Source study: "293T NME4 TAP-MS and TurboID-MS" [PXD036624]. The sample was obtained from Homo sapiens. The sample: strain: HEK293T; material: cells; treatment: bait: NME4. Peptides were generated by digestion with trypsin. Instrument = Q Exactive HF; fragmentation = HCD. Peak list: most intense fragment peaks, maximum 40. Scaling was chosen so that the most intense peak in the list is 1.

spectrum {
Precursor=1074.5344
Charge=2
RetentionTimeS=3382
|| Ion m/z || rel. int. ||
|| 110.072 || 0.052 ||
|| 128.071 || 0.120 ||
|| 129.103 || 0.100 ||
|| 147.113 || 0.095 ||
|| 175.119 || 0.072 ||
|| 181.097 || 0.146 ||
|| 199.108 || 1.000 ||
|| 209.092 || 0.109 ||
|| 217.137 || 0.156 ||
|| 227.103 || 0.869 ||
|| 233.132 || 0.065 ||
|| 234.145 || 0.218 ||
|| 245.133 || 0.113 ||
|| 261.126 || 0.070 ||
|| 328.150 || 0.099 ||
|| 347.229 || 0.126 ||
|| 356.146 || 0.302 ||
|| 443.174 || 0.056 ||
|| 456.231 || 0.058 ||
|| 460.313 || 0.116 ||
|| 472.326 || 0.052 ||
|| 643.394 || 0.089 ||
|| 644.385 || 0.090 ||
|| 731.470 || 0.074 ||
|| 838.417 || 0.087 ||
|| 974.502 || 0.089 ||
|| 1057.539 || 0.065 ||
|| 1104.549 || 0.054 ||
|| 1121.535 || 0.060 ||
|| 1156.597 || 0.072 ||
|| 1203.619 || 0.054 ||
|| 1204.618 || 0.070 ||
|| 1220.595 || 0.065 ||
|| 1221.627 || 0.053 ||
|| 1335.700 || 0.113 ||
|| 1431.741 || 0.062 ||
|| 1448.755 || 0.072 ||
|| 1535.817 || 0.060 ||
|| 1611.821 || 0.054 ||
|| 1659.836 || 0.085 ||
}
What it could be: {"MLLDPMGGIVM[+15.9949]TN[+0.9840]DGNAILR": "tentative, 40%", "MLLDPMGGIVM[+15.9949]TNDGN[+0.9840]AILR": "doubtful, 30%", "MLLDPM[+15.9949]GGIVMTN[+0.9840]DGNAILR": "doubtful, 15%"}
The doubt is over which residue is modified.
Organism: Homo sapiens
Peak assignments under the best match:
y1 +R 175.119
y4 +AIL 472.326
y6 +GN 643.394
y9 +TN[+0.9840]D 974.502
y10 +M[+15.9949] 1121.535
y11 +V 1220.595
y16(2+) 838.417
b2 +ML 245.133
y10-CH4SO 1057.539
y11-CH4SO 1156.597
y16-CH4SO 1611.821
a2 217.137